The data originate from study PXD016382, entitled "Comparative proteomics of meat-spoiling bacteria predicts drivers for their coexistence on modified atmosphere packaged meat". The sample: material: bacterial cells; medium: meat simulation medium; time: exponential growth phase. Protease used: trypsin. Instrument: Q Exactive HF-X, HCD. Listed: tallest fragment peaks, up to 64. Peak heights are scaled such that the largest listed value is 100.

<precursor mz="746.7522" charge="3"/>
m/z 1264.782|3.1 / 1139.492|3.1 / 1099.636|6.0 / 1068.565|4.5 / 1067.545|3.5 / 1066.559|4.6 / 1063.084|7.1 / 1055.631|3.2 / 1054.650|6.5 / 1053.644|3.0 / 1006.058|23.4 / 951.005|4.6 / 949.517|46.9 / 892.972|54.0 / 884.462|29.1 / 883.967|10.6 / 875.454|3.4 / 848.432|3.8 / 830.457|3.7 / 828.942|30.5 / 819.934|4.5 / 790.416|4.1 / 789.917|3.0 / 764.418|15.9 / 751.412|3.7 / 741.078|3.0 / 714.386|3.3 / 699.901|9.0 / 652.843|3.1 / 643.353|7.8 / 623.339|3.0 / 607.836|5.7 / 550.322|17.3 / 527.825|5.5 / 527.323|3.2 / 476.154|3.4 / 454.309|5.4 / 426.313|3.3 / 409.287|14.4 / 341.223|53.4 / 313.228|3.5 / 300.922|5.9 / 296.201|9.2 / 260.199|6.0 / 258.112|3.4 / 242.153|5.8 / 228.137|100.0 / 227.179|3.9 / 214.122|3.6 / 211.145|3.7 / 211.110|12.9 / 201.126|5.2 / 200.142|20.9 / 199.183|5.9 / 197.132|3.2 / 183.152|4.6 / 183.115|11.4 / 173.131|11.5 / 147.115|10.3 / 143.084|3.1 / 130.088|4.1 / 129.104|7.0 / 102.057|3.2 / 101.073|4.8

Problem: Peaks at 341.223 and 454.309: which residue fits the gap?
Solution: The residue mass of leucine or isoleucine (L/I) is 113.084, which matches the gap of 113.086.

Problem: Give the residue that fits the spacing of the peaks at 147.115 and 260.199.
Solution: The gap is 113.084, which matches leucine or isoleucine (L/I), residue mass 113.084.

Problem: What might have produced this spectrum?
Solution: LNLLQEELADLREQANQLK [99%]

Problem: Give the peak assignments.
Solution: 147.115 = y1 | 260.199 = y2 | 1099.636 = y9 | 550.322 = y9^2 | 607.836 = y10^2 | 643.353 = y11^2 | 699.901 = y12^2 | 764.418 = y13^2 | 828.942 = y14^2 | 892.972 = y15^2 | 949.517 = y16^2 | 1006.058 = y17^2 | 1063.084 = y18^2 | 228.137 = b2 | 341.223 = b3 | 454.309 = b4 | 129.104 = y1-18 | 130.088 = y1-17 | 819.934 = y14-18^2 | 883.967 = y15-18^2 | 884.462 = y15-17^2 | 211.110 = b2-17 | 200.142 = a2 | 313.228 = a3 | 426.313 = a4 | 741.078 = precursor-17^3 | 199.183 = int(LL-28) | 227.179 = int(LL) | 242.153 = int(LQ) | 258.112 = int(QE) | 101.073 = immonium Q | 102.057 = immonium E

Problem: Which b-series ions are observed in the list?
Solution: b2, b3 and b4.

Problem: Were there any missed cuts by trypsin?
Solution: 1, namely after R12.

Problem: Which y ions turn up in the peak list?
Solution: y1, y2, y9, y10, y11, y12, y13, y14, y15, y16, y17 and y18.

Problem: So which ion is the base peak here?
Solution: At m/z 228.137: b2, corresponding to the first 2 residues (LN), charge 1+.